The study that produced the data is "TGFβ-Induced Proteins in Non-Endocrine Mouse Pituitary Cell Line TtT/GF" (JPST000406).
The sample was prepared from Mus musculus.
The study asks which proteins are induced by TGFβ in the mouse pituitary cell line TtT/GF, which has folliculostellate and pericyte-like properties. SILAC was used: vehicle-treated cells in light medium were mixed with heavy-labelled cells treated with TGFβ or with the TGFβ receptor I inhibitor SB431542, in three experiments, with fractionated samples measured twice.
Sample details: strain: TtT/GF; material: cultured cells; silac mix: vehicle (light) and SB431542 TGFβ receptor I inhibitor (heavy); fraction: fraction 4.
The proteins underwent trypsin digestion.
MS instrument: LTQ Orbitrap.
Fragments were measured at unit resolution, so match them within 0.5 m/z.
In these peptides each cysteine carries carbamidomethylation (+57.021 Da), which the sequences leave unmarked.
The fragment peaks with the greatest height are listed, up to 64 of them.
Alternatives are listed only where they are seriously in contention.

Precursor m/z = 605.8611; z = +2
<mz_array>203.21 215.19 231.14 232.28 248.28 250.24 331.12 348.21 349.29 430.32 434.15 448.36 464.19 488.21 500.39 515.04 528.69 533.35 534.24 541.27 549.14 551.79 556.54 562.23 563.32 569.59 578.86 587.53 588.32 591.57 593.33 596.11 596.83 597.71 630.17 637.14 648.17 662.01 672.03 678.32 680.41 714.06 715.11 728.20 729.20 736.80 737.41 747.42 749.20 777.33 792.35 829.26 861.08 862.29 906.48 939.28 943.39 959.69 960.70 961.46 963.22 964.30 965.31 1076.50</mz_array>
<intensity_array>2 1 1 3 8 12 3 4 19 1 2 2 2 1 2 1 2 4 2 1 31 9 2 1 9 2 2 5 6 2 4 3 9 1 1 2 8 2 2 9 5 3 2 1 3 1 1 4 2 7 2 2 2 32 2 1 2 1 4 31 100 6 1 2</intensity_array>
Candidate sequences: {"IK(+6)GEVDVDVPK(+6)": 0.99}
Theoretical neutral mass: 1209.7008 Da | Source protein: AHNAK nucleoprotein (Ahnak, E9Q616) | Position in protein: 2384-2394 | Protein's organism: Mus musculus | Residues whose order the peaks leave open: G3-E4, P10-K11
Peak identities:
- 232.28: y(2)-H2O
- 248.28: b(2)
- 250.24: y(2)
- 349.29: y(3)
- 434.15: b(4)
- 533.35: b(5)
- 549.14: y(10) 2+
- 563.32: y(5)
- 596.83: precursor-H2O 2+
- 648.17: b(6)
- 678.32: y(6)
- 747.42: b(7)
- 777.33: y(7)
- 862.29: b(8)
- 961.46: b(9)
- 963.22: y(9)
- 964.30: y(9) M+1